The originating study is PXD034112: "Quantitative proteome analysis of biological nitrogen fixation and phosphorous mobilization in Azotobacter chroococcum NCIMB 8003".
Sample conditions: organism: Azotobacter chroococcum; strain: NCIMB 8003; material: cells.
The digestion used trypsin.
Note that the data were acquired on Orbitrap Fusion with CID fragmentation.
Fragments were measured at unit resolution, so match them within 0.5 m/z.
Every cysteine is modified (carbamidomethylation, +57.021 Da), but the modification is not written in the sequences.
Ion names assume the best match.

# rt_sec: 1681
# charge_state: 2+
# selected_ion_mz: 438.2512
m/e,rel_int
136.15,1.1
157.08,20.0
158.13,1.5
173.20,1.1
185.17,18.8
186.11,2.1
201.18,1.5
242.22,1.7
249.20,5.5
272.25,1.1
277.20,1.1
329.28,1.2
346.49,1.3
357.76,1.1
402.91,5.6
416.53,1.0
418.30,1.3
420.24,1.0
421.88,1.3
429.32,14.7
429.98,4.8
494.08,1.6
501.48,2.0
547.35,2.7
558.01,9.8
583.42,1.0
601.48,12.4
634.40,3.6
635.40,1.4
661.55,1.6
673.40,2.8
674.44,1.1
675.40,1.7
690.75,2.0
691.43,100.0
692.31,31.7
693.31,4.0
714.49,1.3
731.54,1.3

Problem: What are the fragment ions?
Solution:
y5 547.35
y6 634.40
y7 691.43
y8++ 402.91
b2 185.17
y7-H2O 673.40
a2 157.08
precursor-H2O++ 429.32
y6 13C 635.40
y7 13C 692.31

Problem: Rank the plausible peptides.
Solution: AIGSESLAK
Assignment confidence: high, 99%
Other candidates: n/a